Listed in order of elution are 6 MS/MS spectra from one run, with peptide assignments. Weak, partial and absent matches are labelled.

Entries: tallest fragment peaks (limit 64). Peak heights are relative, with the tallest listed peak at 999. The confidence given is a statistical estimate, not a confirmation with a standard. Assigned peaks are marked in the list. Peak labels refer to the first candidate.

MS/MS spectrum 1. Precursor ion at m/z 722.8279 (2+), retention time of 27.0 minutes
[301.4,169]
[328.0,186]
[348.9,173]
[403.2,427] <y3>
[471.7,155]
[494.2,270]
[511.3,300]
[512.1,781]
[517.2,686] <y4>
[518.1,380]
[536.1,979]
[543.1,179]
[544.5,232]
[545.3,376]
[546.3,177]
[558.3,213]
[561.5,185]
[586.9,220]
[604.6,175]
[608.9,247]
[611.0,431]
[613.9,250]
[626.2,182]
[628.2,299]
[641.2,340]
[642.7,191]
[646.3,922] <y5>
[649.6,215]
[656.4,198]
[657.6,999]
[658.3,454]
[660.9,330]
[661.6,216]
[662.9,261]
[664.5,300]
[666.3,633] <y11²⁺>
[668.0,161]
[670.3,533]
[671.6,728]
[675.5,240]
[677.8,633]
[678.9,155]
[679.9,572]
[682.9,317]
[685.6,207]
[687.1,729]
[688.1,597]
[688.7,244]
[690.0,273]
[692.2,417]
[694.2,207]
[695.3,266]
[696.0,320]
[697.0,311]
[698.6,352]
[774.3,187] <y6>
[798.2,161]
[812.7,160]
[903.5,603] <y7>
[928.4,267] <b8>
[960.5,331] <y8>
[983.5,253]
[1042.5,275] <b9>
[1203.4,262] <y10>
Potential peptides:
- (ac)-AQDQGEKENPMR	0.95

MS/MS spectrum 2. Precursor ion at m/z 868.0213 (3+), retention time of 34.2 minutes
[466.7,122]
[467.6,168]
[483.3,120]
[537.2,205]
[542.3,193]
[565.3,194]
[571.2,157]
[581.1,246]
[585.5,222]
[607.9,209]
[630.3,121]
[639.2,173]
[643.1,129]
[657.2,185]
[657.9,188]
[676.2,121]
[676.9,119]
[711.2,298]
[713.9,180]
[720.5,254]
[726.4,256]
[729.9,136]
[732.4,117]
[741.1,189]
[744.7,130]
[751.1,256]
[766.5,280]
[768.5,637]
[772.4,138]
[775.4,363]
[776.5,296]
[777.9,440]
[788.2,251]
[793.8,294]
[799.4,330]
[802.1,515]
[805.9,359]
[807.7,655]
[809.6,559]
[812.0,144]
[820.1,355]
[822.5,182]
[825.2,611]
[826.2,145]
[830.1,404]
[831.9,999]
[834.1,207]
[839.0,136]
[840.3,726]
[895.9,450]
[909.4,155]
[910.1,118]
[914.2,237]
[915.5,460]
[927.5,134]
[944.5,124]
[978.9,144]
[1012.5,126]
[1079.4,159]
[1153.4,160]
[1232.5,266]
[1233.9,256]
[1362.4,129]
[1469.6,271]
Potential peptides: none found

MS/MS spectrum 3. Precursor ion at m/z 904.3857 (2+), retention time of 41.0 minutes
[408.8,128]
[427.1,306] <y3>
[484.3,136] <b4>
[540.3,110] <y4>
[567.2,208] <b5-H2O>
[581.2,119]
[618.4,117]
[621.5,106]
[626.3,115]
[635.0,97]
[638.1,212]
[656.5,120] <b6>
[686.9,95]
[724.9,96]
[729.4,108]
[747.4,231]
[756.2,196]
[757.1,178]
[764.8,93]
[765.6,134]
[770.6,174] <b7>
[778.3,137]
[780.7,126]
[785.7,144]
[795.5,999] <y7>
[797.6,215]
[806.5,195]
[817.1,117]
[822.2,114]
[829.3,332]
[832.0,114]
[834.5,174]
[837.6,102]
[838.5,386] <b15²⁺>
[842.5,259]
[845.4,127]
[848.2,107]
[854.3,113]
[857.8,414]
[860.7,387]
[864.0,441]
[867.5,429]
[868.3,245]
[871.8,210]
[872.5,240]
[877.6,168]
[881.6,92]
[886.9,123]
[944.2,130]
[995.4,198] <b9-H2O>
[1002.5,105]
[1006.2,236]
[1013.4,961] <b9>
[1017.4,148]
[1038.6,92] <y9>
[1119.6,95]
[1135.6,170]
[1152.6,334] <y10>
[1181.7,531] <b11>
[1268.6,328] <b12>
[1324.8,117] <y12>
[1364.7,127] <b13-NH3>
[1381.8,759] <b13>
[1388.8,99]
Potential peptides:
- HM(ox)AQTANQDPASIM(ox)FN	0.98

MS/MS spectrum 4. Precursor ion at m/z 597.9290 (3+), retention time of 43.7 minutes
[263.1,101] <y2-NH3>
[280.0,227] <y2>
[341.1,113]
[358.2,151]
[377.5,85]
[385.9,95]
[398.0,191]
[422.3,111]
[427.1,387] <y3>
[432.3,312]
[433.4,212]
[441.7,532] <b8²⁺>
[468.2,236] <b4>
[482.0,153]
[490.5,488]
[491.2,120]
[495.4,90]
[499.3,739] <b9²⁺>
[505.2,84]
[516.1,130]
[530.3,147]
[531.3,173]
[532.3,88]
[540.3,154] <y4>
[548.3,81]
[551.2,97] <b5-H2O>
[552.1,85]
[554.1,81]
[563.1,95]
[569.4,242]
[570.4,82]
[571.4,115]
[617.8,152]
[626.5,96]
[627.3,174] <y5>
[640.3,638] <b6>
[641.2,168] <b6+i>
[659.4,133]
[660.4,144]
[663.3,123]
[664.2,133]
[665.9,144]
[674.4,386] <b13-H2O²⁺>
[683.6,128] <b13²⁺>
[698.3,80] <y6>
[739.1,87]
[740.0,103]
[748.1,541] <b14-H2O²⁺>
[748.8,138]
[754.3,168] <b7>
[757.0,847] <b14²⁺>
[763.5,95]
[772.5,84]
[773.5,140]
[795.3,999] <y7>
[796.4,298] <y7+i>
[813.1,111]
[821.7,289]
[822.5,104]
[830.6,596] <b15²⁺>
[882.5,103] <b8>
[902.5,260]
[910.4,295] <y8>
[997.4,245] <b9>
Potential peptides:
- HMAQTANQDPASIM(ox)FN	0.99

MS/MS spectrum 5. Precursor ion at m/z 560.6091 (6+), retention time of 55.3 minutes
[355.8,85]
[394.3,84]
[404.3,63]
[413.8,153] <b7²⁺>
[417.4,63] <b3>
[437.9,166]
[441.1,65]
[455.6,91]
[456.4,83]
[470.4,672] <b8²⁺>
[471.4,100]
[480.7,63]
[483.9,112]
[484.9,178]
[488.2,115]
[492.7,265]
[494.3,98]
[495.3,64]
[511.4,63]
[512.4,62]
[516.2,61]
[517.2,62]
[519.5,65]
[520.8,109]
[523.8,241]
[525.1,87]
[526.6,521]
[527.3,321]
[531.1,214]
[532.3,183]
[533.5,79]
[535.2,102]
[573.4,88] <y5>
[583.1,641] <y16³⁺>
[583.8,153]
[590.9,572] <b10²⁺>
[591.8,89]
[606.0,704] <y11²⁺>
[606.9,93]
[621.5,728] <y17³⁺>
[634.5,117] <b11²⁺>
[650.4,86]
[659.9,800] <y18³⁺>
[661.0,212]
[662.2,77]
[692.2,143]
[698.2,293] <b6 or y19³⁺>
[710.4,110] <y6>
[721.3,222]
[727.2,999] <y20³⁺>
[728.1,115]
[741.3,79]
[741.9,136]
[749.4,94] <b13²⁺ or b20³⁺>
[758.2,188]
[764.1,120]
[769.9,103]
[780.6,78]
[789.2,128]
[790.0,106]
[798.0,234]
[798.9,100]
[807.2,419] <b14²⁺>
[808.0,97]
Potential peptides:
- RLFGHSQLLQSDDDVGDHQPFANAHDVLAR	0.99

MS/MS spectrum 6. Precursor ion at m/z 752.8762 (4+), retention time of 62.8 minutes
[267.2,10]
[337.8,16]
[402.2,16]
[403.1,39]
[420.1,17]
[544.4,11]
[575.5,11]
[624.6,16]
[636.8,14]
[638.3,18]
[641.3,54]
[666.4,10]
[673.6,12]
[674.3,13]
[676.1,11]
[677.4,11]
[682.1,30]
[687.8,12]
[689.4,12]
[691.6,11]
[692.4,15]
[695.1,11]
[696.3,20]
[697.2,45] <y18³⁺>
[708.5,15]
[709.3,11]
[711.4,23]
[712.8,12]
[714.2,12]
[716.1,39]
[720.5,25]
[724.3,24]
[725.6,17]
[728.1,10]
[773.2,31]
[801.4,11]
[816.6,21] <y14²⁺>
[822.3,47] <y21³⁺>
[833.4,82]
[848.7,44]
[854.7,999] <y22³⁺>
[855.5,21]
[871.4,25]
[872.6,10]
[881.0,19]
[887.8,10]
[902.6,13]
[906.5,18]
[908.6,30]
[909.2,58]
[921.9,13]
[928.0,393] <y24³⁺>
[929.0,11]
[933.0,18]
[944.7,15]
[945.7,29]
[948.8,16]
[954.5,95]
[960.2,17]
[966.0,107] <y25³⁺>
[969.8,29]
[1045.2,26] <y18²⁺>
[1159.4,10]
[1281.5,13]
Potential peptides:
- LNGYPFLDAKEEFTHTTLAADVM(ox)RPR	0.98

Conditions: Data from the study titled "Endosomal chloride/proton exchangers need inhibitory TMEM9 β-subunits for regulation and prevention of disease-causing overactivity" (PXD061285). Sample from Mus musculus. The study asks which proteins assemble with the endosomal chloride/proton exchangers ClC-3, ClC-4 and ClC-5, and identifies TMEM9 and TMEM9B as their beta-subunits. Membranes from mouse brains of several genotypes (wild type, transgenic Venus-ClC-3, TMEM9 or TMEM9B knockout) were solubilized and affinity-purified with several antibodies against TMEM9, TMEM9B or GFP, with control IgG as negative control, followed by mass spectrometry. Digestion protease: trypsin. How were the spectra acquired? On LTQ Orbitrap Elite, using CID. Expect fragment mass errors of up to 0.5 m/z.